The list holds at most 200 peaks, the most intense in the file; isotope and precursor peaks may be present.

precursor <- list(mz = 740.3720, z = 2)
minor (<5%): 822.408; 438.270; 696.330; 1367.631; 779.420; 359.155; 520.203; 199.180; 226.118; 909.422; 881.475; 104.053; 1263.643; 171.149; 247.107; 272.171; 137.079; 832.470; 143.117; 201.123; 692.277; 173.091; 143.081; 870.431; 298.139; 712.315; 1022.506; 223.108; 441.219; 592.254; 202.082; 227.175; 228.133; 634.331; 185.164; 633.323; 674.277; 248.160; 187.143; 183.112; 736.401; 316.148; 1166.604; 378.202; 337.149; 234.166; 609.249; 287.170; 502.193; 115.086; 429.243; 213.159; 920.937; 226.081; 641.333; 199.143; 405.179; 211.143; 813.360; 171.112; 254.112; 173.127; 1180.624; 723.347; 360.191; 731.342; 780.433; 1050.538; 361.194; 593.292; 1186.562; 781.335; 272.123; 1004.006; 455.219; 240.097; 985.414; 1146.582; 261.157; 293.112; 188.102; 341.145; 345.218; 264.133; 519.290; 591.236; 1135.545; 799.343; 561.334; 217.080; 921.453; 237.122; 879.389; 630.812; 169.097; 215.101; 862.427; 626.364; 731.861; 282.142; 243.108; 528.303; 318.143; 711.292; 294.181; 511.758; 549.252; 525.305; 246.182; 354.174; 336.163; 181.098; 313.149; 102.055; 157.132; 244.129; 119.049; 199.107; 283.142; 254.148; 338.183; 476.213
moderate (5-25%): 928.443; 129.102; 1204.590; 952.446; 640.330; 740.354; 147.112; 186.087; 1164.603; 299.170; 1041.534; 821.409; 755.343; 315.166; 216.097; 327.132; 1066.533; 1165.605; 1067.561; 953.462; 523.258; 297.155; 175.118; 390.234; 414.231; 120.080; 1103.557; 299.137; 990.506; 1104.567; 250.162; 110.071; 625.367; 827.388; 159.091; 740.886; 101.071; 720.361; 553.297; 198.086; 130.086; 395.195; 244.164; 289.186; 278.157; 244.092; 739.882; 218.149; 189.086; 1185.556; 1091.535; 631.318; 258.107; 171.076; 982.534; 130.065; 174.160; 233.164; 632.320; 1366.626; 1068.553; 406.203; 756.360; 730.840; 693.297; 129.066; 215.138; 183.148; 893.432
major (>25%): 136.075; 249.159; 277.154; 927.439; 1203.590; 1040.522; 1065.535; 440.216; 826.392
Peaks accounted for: 147.112 [y1 +K], 218.149 [y2 +A], 289.186 [y3 +A], 390.234 [y4 +T], 640.330 [y6 +SY], 826.392 [y8 +AD], 1040.522 [y10 +LT], 1203.590 [y11 +Y], 277.154 [b2 +IY], 440.216 [b3 +Y], 553.297 [b4 +L], 927.439 [b8], 129.102 [y1-18], 130.086 [y1-17], 201.123 [y2-17], 455.219 [y9-18^2], 1022.506 [y10-18], 511.758 [y10-18^2], 593.292 [y11-18^2], 249.159 [a2], 525.305 [a4], 731.861 [prec-17^2], 115.086 [int(AA-28)], 143.081 [int(AA)], 173.091 [int(TA)], 187.143 [int(LT-28)], 215.138 [int(LT)], 226.118 [int(TAA-18)], 244.129 [int(TAA)], 299.137 [int(YY-28)], 327.132 [int(YY)], 360.191 [int(YLT-18)], 378.202 [int(YLT)], 136.075 [imm(Y)], 137.079 [imm(Y) iso1], 250.162 [a2 iso1], 278.157 [b2 iso1], 441.219 [b3 iso1], 641.333 [y6 iso1], 827.388 [y8 iso1], 928.443 [b8 iso1], 1041.534 [y10 iso1], 1204.590 [y11 iso1]
Match: IYYLTADSYTAAK
Confidence: high
Modified residues: none
Formula: C69H102N14O22
Calculated mass: 1478.7293 Da
Share of listed intensity explained: 50%
Cleavages seen: 10 of 12
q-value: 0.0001
Source protein: Chaperone protein HtpG (htpG, P22359)
Residues the ladder does not order: I1-Y2, A6-D7

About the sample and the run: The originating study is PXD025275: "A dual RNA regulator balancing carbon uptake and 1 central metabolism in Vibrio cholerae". The biological material was derived from Vibrio cholerae O1 biovar El Tor str. N16961. Digestion was done with trypsin. Spectra from Q Exactive Plus, fragmentation method HCD.